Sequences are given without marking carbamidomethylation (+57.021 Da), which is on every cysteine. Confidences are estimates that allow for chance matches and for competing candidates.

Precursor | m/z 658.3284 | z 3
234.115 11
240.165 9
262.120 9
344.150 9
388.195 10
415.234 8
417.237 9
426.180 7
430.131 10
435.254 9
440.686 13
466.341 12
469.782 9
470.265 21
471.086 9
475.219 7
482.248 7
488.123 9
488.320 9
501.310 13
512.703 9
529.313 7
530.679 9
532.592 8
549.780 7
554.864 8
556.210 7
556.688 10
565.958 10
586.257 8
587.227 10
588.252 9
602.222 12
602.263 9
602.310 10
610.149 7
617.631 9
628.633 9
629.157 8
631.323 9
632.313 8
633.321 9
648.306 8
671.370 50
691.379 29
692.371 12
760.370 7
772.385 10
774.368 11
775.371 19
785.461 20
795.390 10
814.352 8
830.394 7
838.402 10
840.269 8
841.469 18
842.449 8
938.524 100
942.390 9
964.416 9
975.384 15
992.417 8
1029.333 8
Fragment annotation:
  671.370 y5
  841.469 y7
  938.524 y8
  549.780 y9^2+
  774.368 b8
First choice: GVLNFGGETCPGLFLYTK [90%]
Elemental formula: C91H137N21O26S
Calculated mass: 1971.9764 Da
Matched intensity: 24%
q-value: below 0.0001
Precursor neutral mass: 1971.963 Da

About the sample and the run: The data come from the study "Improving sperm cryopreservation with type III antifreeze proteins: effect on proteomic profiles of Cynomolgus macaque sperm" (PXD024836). Sample conditions: organism: Macaca fascicularis; material: sperm. Proteins were digested with trypsin. Spectra were acquired on timsTOF Pro.